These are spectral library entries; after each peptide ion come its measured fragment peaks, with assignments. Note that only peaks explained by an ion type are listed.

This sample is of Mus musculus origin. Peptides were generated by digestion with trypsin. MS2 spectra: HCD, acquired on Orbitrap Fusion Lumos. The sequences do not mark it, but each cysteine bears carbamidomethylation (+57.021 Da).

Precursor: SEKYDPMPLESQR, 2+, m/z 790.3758
175.119,74 [y1]
189.085,34 [a2]
345.177,47 [b3]
390.210,74 [y3]
407.191,151 [int(KYD)]
490.230,59 [b4-H2O]
508.238,185 [b4]
623.267,342 [b5]
682.338,173 [y11^2+]
729.385,280 [y6]
781.854,42 [precursor-NH3^2+]
851.361,45 [b7]
957.482,999 [y8]
1072.508,295 [y9]
1235.568,168 [y10]
Estimated confidence: almost certain

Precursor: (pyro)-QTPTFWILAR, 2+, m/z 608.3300
120.080,59 [immonium F]
171.112,131 [int(TP-CO)]
175.118,149 [y1]
181.096,212 [int(TP-H2O)]
199.107,144 [int(TP)]
246.156,146 [y2]
300.169,74 [int(WI)]
359.240,383 [y3]
383.192,54 [a4]
393.177,441 [b4-H2O]
411.187,157 [b4]
472.325,495 [y4]
502.293,87 [y8^2+]
540.247,210 [b5-H2O]
558.255,55 [b5]
658.404,999 [y5]
744.340,95 [b6]
906.524,171 [y7]
Estimated confidence: almost certain

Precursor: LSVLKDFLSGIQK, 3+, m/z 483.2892
120.080,145 [immonium F]
129.101,999 [y1-H2O]
130.086,279 [y1-NH3]
147.112,502 [y1]
173.128,193 [a2]
201.123,309 [b2]
258.144,269 [y2-NH3]
275.170,295 [y2]
504.283,156 [int(LKDF)]
518.296,368 [y9^2+]
532.308,823 [y5]
574.840,185 [y10^2+]
667.886,351 [y12^2+]
907.492,778 [y8]
1035.583,340 [y9]
Estimated confidence: almost certain